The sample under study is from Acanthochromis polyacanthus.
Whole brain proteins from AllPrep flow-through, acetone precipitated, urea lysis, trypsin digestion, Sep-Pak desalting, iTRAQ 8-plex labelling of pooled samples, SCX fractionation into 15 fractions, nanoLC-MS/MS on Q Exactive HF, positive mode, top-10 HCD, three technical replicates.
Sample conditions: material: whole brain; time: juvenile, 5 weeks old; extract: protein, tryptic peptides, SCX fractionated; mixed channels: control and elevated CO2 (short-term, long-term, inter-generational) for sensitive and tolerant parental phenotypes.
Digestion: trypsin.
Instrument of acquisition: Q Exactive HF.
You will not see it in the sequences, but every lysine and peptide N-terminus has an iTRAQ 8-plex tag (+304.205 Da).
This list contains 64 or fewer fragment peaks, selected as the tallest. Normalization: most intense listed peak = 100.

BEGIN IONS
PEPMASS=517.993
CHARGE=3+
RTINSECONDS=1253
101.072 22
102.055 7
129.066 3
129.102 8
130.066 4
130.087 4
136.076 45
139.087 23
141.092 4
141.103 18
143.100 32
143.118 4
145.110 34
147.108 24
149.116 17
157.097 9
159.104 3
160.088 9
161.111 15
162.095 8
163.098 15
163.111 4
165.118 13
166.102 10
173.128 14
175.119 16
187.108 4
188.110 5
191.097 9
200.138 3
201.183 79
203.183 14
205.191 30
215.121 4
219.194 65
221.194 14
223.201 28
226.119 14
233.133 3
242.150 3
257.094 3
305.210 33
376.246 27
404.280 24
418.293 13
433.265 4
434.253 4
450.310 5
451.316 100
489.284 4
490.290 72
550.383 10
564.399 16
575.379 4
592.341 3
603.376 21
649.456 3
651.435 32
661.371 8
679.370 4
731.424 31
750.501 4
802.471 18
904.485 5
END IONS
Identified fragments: y1 = 451.316; y2 = 564.399; y3 = 651.435; y4 = 750.501; b1 = 376.246; b2 = 490.290; b3 = 603.376; b4 = 731.424; b5 = 802.471; a3 = 575.379; immonium Q = 101.072; cleaved tag = 305.210
Top hit: ANIQAVSLK
Probability correct: 99%
PTMs: only the fixed ones
Calculated mass: 1550.9606 Da
Protein match: Charged multivesicular body protein 2A (A0A3Q1HQ43)
Organism: Acanthochromis polyacanthus
Neutral mass: 1550.957 Da
Residues the ladder does not order: none